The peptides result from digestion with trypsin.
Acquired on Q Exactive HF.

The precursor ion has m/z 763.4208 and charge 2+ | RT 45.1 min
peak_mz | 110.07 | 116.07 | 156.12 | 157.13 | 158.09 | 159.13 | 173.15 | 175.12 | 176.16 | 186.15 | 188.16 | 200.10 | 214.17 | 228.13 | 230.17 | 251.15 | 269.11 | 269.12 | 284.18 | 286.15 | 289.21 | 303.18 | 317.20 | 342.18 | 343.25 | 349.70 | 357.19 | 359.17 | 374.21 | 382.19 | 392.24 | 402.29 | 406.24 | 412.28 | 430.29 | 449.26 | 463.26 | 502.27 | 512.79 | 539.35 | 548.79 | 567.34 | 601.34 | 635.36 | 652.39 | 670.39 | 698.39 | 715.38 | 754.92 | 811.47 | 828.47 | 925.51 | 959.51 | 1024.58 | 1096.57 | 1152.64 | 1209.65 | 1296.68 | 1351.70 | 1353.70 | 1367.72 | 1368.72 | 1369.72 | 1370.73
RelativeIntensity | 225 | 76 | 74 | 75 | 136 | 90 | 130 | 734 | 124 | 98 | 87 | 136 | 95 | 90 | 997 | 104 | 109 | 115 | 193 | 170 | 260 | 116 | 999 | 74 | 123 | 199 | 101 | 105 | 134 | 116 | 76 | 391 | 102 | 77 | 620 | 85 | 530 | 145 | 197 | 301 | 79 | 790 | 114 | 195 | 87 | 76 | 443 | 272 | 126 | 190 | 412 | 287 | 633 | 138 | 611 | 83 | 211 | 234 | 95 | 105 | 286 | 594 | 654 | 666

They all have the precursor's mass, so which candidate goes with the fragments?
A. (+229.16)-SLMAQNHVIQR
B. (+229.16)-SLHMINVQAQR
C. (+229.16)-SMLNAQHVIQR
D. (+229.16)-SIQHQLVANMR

Candidate B: (+229.16)-SLHMINVQAQR.

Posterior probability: 99%
Assignments: 110.07 -> imm H, 158.09 -> y1-NH3, 175.12 -> y1, 200.10 -> internal QA, 228.13 -> internal IN, 230.17 -> tag ion, 251.15 -> internal LH, 269.11 -> internal HM, 286.15 -> y2-NH3, 289.21 -> a1, 303.18 -> y2, 317.20 -> b1, 342.18 -> internal NVQ, 357.19 -> y3-NH3, 359.17 -> internal MIN, 374.21 -> y3, 382.19 -> internal LHM, 402.29 -> a2, 406.24 -> b5²⁺, 412.28 -> b2-H2O, 430.29 -> b2, 463.26 -> b6²⁺, 502.27 -> y4, 512.79 -> b7²⁺, 539.35 -> a3, 548.79 -> y9²⁺, 567.34 -> b3, 601.34 -> y5, 670.39 -> a4, 698.39 -> b4, 715.38 -> y6, 754.92 -> precursor-NH3²⁺, 811.47 -> b5, 828.47 -> y7, 925.51 -> b6, 959.51 -> y8, 1024.58 -> b7, 1096.57 -> y9, 1152.64 -> b8, 1209.65 -> y10